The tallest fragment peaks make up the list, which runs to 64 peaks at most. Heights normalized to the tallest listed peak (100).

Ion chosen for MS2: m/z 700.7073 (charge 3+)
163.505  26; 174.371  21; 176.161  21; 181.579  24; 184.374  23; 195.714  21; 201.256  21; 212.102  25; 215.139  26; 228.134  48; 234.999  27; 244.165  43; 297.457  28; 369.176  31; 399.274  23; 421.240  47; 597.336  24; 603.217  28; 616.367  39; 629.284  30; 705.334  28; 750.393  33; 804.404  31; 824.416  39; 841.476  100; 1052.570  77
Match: GGLILM(ox)GKDFPNPQGLTTPK
Confidence: good, 90%
Chemical formula: C94H154N24O28S
Calculated monoisotopic mass: 2099.1085 Da
Precursor error: -4.0 ppm
Protein match: Serine hydroxymethyltransferase (glyA, A5FEF4)
Location: 229-248
Organism: Flavobacterium johnsoniae
Identified fragments:
mz,ion
212.10,int PN
215.14,int LT
228.13,b3
244.17,y2
421.24,y8^2
616.37,y6
750.39,y14^2
841.48,y8
1052.57,y10

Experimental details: The sample material stems from Flavobacterium johnsoniae UW101. Recorded for this sample: strain: UW101; extract: SDS-PAGE gel bands, trypsin digest. The digesting enzyme was trypsin. Measured on Orbitrap Fusion Lumos.